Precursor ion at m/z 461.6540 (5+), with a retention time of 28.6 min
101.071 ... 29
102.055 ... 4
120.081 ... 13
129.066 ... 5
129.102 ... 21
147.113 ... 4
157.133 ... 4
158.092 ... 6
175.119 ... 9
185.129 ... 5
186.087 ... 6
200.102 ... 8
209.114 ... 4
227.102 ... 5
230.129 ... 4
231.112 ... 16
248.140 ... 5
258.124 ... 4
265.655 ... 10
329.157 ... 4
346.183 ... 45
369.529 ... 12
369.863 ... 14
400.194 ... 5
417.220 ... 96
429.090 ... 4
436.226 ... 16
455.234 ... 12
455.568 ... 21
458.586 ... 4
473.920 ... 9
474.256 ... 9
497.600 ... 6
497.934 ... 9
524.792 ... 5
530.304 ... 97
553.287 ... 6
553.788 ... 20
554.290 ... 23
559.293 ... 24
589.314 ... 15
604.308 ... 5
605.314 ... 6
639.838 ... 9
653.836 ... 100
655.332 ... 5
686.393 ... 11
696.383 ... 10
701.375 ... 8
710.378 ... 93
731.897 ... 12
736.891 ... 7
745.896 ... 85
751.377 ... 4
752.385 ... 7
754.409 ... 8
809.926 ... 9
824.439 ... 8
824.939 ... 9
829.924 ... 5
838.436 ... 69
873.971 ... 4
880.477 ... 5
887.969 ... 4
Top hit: FARPHRPSVEELAQGVLAGNR (high)
PTMs: none; Formula: C100H162N34O29; Monoisotopic mass: 2303.2247 Da; Mass error: +3.9 ppm; Share of listed intensity explained: 76%; Protein's organism: Akkermansia muciniphila; Measured neutral mass: 2303.234 Da; Residues whose order the peaks leave open: F1-V9, G19-N20
Ions assigned:
y(1) 175.119
y(3) 346.183
y(4) 417.220
y(4)++ 209.114
y(5) 530.304
y(5)++ 265.655
y(7) 686.393
b(9)++ 524.792
b(10)++ 589.314
b(11)++ 653.836
b(11)+++ 436.226
b(12)++ 710.378
b(12)+++ 473.920
b(13)++ 745.896
b(13)+++ 497.600
b(14)++ 809.926
b(15)++ 838.436
b(15)+++ 559.293
b(16)++ 887.969
y(1)-NH3 158.092
y(3)-NH3 329.157
y(4)-NH3 400.194
b(12)-H2O++ 701.375
b(13)-H2O++ 736.891
b(15)-NH3++ 829.924
AG internal 129.066
LA-CO internal 157.133
LA internal 185.129
QG internal 186.087
AQ internal 200.102
PSVEEL internal 655.332
immonium Q 101.071
immonium E 102.055
immonium F 120.081
b(12)+++ 13C 474.256
b(13)+++ 13C 497.934

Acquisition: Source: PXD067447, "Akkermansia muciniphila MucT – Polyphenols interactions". The sample was prepared from Akkermansia muciniphila ATCC BAA-835. Sample details: strain: MucT (ATCC BAA-835); material: cells; medium: basal medium; treatment: vehicle control; time: 12 h. Proteolysis: trypsin. Fragmentation: HCD; instrument: Orbitrap Exploris 480.